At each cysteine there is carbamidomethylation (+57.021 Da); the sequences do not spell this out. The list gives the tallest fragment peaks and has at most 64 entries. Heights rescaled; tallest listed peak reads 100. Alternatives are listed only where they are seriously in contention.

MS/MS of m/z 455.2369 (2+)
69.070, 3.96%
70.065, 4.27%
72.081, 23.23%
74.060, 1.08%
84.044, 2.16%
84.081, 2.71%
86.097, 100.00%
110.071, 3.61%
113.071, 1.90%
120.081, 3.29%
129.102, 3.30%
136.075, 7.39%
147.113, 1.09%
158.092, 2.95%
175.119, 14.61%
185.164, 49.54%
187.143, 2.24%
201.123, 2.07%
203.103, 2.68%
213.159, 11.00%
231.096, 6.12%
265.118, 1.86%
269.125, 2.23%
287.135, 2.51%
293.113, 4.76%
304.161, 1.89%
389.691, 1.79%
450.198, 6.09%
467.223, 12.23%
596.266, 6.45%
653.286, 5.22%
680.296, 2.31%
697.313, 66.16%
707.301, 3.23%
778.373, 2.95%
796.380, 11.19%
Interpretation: IVTEYER
Reliability: almost certain
Next best: none in contention
Precursor error: -1.2 ppm; Observed mass: 908.459 Da
Annotation:
69.070, 3.96% <n/a>
70.065, 4.27% <n/a>
72.081, 23.23% <immonium V>
74.060, 1.08% <immonium T>
84.044, 2.16% <immonium E-H2O>
84.081, 2.71% <n/a>
86.097, 100.00% <immonium L/I>
110.071, 3.61% <n/a>
113.071, 1.90% <n/a>
120.081, 3.29% <n/a>
129.102, 3.30% <n/a>
136.075, 7.39% <immonium Y>
147.113, 1.09% <n/a>
158.092, 2.95% <y1-NH3>
175.119, 14.61% <y1>
185.164, 49.54% <a2>
187.143, 2.24% <n/a>
201.123, 2.07% <int(VT)>
203.103, 2.68% <int(TE-CO)>
213.159, 11.00% <b2>
231.096, 6.12% <int(TE)>
265.118, 1.86% <int(EY-CO)>
269.125, 2.23% <n/a>
287.135, 2.51% <y2-NH3>
293.113, 4.76% <int(EY)>
304.161, 1.89% <y2>
389.691, 1.79% <y6-H2O(2+)>
450.198, 6.09% <y3-NH3>
467.223, 12.23% <y3>
596.266, 6.45% <y4>
653.286, 5.22% <n/a>
680.296, 2.31% <n/a>
697.313, 66.16% <y5>
707.301, 3.23% <n/a>
778.373, 2.95% <y6-H2O>
796.380, 11.19% <y6>

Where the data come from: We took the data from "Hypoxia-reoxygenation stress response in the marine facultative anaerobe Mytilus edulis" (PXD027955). The sample was obtained from Mytilus edulis. Conditions of this sample: material: digestive gland mitochondria; extract: phosphoprotein enrichment; treatment: normoxic control. Proteolysis was carried out with trypsin. The peptides were measured on Q Exactive.